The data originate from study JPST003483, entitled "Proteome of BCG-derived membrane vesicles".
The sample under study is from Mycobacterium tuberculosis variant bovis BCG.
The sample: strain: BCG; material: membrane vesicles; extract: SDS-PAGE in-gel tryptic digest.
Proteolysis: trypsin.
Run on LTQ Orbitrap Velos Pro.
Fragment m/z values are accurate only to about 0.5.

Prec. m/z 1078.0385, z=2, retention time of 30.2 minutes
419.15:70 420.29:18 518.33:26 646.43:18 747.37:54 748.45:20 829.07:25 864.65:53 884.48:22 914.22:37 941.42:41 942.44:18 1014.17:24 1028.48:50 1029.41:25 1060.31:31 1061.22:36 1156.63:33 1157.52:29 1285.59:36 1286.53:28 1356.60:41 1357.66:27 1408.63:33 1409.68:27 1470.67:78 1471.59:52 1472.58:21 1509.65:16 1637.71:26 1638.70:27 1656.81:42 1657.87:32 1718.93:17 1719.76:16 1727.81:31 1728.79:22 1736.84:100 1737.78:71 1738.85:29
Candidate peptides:
  AGSLVAWNAEQSGHTQVPFR, probability 99%
Explained intensity: 89%; Cleavages seen: 15 of 19; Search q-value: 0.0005; Species: Mycobacterium tuberculosis; Residues the ladder does not order: A1-G2, S3-L4, P18-R20
Matched peaks: [(419.15, "y3"), (420.29, "y3 iso1"), (518.33, "y4"), (646.43, "y5"), (747.37, "y6"), (748.45, "y6 iso1"), (829.07, "y14^2+"), (864.65, "y15^2+"), (884.48, "y7"), (914.22, "y16^2+"), (941.42, "y8"), (942.44, "y8 iso1"), (1014.17, "y18^2+"), (1028.48, "y9"), (1029.41, "y9 iso1"), (1156.63, "y10"), (1157.52, "y10 iso1"), (1285.59, "y11"), (1286.53, "y11 iso1"), (1356.60, "y12"), (1357.66, "y12 iso1"), (1408.63, "b14"), (1409.68, "b14 iso1"), (1470.67, "y13"), (1471.59, "y13 iso1"), (1509.65, "b15"), (1637.71, "b16"), (1656.81, "y14"), (1657.87, "y14 iso1"), (1718.93, "b17-H2O"), (1727.81, "y15"), (1728.79, "y15 iso1"), (1736.84, "b17"), (1737.78, "b17 iso1")]